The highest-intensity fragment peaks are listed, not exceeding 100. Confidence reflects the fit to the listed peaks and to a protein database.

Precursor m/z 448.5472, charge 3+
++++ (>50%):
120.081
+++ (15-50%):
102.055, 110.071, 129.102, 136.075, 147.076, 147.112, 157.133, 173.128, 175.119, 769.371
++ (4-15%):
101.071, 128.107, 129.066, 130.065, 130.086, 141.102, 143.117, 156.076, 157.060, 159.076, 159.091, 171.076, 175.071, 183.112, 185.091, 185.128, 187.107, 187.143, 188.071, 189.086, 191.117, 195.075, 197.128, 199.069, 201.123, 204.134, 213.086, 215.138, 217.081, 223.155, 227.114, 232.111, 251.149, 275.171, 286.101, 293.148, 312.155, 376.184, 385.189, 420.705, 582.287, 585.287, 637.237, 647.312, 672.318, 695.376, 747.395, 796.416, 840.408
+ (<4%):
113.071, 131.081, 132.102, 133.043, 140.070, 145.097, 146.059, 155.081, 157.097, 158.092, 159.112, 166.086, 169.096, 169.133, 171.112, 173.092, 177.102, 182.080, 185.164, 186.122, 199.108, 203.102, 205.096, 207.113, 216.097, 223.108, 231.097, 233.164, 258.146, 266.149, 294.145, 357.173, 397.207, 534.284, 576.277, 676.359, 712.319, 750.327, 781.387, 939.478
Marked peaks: y1 +R at 175.119; y4 +HSW at 585.287; y4++ at 293.148; y6 +PS at 769.371; y6++ at 385.189; y7 +A at 840.408; y7++ at 420.705; y8 +V at 939.478; b2 +SS at 175.071; b7 at 672.318; y1-NH3 at 158.092; y6-H2O++ at 376.184; y10-H2O++ at 576.277; b2-H2O at 157.060; b3-H2O at 286.101; a2 at 147.076; imm. E at 102.055; imm. H at 110.071; imm. W at 159.091
Interpretation: SSETVAPSHSWR (probable, 90%)
Modifications: none
Matched intensity: 25%
Backbone bonds with an ion: 7 of 11
Taxon: Danio rerio
Precursor neutral mass: 1342.620 Da

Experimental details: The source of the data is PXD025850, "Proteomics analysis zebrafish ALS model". The biological material was derived from Danio rerio. Conditions of this sample: material: whole larvae; time: 6 days post fertilization. The proteins underwent trypsin digestion. Spectra were acquired on Q Exactive.